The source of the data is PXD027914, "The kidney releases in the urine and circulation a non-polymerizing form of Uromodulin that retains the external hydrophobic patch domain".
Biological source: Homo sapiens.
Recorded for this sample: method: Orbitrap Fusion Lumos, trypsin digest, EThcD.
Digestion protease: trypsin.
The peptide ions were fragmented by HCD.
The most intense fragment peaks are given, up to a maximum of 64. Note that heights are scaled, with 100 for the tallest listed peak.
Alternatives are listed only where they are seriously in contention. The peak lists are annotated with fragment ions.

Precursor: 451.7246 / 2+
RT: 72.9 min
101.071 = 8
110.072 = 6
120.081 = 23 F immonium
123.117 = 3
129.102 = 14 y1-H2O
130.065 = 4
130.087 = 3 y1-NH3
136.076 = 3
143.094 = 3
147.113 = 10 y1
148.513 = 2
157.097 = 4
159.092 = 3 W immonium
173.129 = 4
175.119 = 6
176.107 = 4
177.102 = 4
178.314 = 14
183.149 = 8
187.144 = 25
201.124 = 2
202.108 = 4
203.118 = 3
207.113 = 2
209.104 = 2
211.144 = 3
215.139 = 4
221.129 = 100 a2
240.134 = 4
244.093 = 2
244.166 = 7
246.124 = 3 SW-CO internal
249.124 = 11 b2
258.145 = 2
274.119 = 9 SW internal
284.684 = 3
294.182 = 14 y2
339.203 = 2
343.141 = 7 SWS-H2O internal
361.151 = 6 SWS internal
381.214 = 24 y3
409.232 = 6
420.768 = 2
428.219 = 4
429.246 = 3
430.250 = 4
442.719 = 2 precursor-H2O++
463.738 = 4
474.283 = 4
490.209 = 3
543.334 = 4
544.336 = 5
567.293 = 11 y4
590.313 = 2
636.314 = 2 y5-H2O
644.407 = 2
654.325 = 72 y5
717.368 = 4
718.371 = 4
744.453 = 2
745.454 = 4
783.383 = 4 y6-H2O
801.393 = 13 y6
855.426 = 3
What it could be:
1. TFSWSFK, 0.99
Mass error: +1.4 ppm
Share of listed intensity explained: 62%
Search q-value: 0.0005
Peptide ends: one end was not made by the enzyme
Order not fixed by the main ion series: none